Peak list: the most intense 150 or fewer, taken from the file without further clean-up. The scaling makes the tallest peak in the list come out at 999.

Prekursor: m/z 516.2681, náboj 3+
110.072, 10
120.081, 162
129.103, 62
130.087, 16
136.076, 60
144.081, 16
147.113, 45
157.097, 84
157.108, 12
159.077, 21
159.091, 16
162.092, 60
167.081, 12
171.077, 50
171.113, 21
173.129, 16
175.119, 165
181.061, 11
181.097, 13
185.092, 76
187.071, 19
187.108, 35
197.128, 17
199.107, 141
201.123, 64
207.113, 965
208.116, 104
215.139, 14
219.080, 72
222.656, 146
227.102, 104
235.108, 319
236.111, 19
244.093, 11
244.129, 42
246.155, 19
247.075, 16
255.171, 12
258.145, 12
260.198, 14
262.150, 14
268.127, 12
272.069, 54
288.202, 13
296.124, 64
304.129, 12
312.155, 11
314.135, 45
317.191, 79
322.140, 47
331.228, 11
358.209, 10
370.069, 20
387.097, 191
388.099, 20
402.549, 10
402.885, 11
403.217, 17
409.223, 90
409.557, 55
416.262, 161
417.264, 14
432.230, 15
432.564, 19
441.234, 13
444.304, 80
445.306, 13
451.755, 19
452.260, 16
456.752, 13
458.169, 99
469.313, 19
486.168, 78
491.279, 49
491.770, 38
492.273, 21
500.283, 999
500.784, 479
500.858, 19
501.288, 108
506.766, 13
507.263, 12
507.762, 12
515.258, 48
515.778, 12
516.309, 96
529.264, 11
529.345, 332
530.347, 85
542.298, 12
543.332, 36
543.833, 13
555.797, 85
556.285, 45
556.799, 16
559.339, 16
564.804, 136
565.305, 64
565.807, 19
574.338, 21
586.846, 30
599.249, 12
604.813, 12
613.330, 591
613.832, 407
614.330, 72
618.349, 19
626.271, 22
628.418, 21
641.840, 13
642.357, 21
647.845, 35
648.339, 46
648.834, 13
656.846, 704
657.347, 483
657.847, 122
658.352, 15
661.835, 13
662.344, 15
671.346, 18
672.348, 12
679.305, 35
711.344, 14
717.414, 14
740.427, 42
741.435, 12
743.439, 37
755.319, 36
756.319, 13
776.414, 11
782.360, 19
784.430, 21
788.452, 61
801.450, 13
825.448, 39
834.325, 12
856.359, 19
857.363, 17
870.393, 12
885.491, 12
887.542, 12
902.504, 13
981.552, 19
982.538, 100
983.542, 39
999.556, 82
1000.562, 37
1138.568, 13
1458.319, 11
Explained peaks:
* 120.08 = F immonium
* 157.10 = internal SP-28
* 157.11 = y1-18
* 167.08 = internal SP-18
* 171.11 = internal PT-28
* 175.12 = y1
* 181.10 = internal PT-18
* 185.09 = internal SP
* 197.13 = internal TL-18
* 199.11 = internal PT
* 207.11 = a2
* 208.12 = a2+i
* 215.14 = internal TL
* 222.66 = y3^2
* 227.10 = internal PE
* 235.11 = b2
* 236.11 = b2+i
* 296.12 = internal SPE-18
* 304.13 = b3-18
* 314.14 = internal SPE
* 322.14 = b3
* 409.22 = y10^3
* 409.56 = y10^3+i
* 441.23 = internal EPTL
* 444.30 = y3
* 445.31 = y3+i
* 451.76 = y7^2
* 452.26 = y7^2+i
* 491.28 = y8-18^2
* 491.77 = y8-17^2
* 492.27 = y8-17^2+i
* 500.28 = y8^2
* 500.78 = y8^2+i
* 501.29 = y8^2+2i
* 555.80 = y9-18^2
* 556.29 = y9-17^2
* 564.80 = y9^2
* 565.31 = y9^2+i
* 565.81 = y9^2+2i
* 604.81 = y10-17^2
* 613.33 = y10^2
* 613.83 = y10^2+i
* 614.33 = y10^2+2i
* 647.85 = y11-18^2
* 648.34 = y11-17^2
* 656.85 = y11^2
* 657.35 = y11^2+i
* 657.85 = y11^2+2i
* 658.35 = y11^2+3i
* 671.35 = y5-17
* 672.35 = y5-17+i
* 784.43 = y6-17
* 801.45 = y6
* 902.50 = y7
* 981.55 = y8-18
* 982.54 = y8-17
* 983.54 = y8-17+i
* 999.56 = y8
* 1000.56 = y8+i
Match: SFSPEPTLEDIRR [confident]
Elemental formula: C67H107N19O23; Theoretical neutral mass: 1545.7787 Da; Share of listed intensity explained: 72%; Backbone bonds with an ion: 8 of 12; Source protein: dCTP pyrophosphatase 1 (DCTPP1, Q9H773); Organism: Homo sapiens; Observed mass: 1545.782 Da; Residues whose order the peaks leave open: S1-F2, L8-D10, I11-R12

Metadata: Sampled organism(s): Homo sapiens. Experimental condition: run type: fraction series; strain: MHCC97H; material: cells; health: hepatocellular carcinoma; method: Q Exactive, data-dependent LC-MS/MS; fraction: fraction 1. Fragment ions were generated by HCD.